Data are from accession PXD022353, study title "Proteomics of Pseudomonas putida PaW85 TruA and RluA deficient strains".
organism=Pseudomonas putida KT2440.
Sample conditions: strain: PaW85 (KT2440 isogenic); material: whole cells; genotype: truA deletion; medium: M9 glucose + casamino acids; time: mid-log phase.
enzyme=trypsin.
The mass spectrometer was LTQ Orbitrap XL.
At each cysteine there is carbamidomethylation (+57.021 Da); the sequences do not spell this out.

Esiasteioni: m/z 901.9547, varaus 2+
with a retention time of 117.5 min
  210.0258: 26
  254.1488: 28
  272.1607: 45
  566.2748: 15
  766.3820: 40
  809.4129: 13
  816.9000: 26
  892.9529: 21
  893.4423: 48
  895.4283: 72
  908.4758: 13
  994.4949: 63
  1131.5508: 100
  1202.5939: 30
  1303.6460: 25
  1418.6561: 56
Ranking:
1. GITIN[+0.9840]TAHVEYNSNIR, confident, 99%
Calculated mass: 1801.8959 Da
Precursor mass error: -0.6 ppm
From protein: Elongation factor Tu-B (tufB, Q88QN7)
Residues: 60-75
Residues the ladder does not order: G1-I2, Y11-R16
Annotated peaks: y9 (1131.55), y7 (895.43), y8 (994.49), y12 (1418.66), prec-NH3++ (893.44), b3 (272.16), y6 (766.38), y10 (1202.59), b3-H2O (254.15), y14++ (816.90), y11 (1303.65), prec-H2O++ (892.95), y9++ (566.27), b8 (809.41), b9 (908.48)